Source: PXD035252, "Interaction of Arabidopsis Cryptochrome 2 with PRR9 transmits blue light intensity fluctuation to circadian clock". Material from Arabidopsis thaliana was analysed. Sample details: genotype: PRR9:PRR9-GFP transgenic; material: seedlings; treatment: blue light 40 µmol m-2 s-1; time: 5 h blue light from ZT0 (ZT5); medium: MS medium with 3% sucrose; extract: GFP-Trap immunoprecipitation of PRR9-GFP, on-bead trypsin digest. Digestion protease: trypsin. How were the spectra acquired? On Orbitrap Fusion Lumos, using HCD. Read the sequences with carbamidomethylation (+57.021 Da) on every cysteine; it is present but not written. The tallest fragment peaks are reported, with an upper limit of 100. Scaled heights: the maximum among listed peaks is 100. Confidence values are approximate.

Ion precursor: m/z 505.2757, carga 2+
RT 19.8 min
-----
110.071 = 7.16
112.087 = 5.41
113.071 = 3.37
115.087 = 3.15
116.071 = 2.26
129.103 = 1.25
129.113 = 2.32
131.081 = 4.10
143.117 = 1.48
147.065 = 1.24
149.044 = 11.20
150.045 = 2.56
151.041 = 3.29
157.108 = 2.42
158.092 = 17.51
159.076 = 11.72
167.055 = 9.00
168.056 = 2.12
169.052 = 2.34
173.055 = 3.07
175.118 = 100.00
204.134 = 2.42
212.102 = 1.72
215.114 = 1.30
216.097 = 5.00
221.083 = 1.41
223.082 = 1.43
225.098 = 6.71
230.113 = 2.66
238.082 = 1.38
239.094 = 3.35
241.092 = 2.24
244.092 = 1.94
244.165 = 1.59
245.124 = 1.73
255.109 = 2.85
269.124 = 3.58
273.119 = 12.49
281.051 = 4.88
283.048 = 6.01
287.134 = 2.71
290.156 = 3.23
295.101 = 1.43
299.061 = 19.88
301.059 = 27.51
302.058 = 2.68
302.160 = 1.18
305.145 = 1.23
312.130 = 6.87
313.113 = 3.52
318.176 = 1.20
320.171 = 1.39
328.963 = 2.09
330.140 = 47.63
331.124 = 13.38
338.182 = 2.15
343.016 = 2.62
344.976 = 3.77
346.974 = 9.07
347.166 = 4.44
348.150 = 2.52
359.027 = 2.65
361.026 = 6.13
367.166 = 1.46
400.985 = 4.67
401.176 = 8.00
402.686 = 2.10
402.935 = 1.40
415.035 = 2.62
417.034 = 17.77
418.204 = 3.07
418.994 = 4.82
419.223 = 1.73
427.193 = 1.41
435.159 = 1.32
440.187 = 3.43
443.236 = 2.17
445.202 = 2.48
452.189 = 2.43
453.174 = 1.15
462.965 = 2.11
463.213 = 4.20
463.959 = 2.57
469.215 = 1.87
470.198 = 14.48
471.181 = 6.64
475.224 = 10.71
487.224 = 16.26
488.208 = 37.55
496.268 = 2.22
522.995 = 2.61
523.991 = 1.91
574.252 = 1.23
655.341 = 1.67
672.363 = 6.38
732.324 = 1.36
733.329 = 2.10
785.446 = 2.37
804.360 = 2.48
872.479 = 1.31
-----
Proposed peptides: {"HSLPGVTNGK": 0.90}
Mods: none
Formula: C43H72N14O14
Theoretical neutral mass: 1008.5352 Da
Share of listed intensity explained: 6%
Backbone bonds with an ion: 6 of 9
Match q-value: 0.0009
Order not shown by the fragments: P4-V6, G9-K10
Interpreted peaks:
m/z 204.134: y2 +GK
m/z 318.176: y3 +N
m/z 419.223: y4 +T
m/z 672.363: y7 +PGV
m/z 785.446: y8 +L
m/z 872.479: y9 +S
m/z 225.098: b2 +HS
m/z 338.182: b3 +L
m/z 129.103: y1-H2O
m/z 655.341: y7-NH3
m/z 320.171: b3-H2O
m/z 496.268: p-H2O 2+
m/z 110.071: immonium H